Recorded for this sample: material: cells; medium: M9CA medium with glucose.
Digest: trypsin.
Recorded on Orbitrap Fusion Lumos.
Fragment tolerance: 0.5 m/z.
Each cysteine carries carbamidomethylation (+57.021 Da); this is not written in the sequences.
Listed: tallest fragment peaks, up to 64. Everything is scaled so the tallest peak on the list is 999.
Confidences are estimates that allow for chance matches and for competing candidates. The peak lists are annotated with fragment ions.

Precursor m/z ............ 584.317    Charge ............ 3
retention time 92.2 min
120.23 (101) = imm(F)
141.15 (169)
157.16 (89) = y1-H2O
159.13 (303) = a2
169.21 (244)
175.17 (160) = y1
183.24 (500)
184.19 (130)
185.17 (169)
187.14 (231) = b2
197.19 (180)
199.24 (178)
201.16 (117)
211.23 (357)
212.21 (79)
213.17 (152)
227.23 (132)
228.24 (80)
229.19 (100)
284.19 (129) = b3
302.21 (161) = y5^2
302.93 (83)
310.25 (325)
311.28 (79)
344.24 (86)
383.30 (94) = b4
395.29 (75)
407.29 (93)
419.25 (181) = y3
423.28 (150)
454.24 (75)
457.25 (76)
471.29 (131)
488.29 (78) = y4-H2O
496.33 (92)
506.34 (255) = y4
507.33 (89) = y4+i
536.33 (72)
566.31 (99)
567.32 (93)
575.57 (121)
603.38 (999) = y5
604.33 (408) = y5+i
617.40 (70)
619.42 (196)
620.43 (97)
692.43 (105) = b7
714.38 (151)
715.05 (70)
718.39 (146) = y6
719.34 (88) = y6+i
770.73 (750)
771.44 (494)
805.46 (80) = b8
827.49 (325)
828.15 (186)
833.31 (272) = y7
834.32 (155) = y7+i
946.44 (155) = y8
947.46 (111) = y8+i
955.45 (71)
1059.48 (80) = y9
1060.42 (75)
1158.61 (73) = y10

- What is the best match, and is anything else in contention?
  GEPVPLVLLDDPSPFR
Certainty: 0.99

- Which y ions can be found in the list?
  y1, y3, y4, y5, y6, y7, y8, y9 and y10.

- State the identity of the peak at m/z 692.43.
  The peak at m/z 692.43 is assigned to b7, which represents the first 7 residues (GEPVPLV), charge 1+.

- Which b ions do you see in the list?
  b2, b3, b4, b7 and b8.